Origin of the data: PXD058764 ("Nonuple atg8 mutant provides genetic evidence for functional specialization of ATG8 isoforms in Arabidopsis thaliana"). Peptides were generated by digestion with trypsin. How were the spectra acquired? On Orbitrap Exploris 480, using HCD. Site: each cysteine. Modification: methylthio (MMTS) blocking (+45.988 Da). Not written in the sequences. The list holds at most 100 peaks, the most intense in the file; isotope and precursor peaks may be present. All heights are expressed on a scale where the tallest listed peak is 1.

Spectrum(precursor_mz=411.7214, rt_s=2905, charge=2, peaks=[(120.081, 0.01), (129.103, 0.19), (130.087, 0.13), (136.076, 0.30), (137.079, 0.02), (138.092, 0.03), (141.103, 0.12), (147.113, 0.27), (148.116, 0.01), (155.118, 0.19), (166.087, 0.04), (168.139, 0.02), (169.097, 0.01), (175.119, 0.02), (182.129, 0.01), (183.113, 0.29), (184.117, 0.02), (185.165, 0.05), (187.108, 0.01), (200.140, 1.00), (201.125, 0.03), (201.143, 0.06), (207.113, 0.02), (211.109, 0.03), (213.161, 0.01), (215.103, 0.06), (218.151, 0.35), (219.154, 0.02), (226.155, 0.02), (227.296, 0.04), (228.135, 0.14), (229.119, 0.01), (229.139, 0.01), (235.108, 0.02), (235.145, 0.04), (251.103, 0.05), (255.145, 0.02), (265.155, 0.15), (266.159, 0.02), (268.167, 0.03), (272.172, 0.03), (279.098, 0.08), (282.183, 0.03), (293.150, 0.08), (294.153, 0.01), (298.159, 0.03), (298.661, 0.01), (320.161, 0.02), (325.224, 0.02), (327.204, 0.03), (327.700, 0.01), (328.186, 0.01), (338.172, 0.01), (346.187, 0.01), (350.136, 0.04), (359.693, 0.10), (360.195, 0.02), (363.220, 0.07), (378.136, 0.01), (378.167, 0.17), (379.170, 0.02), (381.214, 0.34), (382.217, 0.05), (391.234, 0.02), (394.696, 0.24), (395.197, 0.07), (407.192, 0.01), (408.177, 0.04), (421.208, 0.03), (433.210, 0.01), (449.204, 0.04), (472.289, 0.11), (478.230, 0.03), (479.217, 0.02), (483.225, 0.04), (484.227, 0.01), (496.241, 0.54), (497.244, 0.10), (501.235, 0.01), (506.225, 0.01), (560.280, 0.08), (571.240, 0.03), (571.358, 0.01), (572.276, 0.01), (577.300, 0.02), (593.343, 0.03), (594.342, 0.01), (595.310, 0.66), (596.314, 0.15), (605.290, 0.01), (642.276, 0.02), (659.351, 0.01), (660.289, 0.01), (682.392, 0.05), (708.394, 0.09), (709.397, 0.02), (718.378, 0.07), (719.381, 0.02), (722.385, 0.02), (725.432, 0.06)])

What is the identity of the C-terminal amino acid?
K, lysine.

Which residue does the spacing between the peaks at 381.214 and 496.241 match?
Difference 115.027, in line with aspartate (D) (residue mass 115.027).

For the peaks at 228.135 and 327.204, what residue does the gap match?
Between the peaks lies a gap of 99.069, matching valine (V), for which the residue mass is 99.068.

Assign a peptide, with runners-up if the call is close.
NLVDYAK, probability 0.99

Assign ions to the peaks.
y(1) = 147.11, y(2) = 218.15, y(3) = 381.21, y(4) = 496.24, y(5) = 595.31, y(5)++ = 298.16, y(6) = 708.39, b(2) = 228.14, b(3) = 327.20, b(5) = 605.29, y(1)-H2O = 129.10, y(1)-NH3 = 130.09, y(2)-NH3 = 201.13, y(4)-H2O = 478.23, y(4)-NH3 = 479.22, y(5)-H2O = 577.30, y(6)-NH3++ = 346.19, b(2)-NH3 = 211.11, a(2) = 200.14, int. LV-CO = 185.17, int. VD-CO = 187.11, int. YA-CO = 207.11, int. LV = 213.16, int. VD = 215.10, int. YA = 235.11, int. DY-CO = 251.10, int. DY = 279.10, int. LVD = 328.19, int. DYA = 350.14, int. VDY = 378.17, int. VDYA = 449.20, imm Y = 136.08, imm Y iso1 = 137.08, y(1) iso1 = 148.12, a(2) iso1 = 201.14, y(2) iso1 = 219.15, b(2) iso1 = 229.14, y(5)++ iso1 = 298.66, int. VDY iso1 = 379.17, y(3) iso1 = 382.22, y(4) iso1 = 497.24, y(5) iso1 = 596.31, y(6) iso1 = 709.40

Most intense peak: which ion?
The signal at m/z 200.140 is annotated a(2): the first 2 residues (NL), charge 1+, minus CO.

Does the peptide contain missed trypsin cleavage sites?
There are none.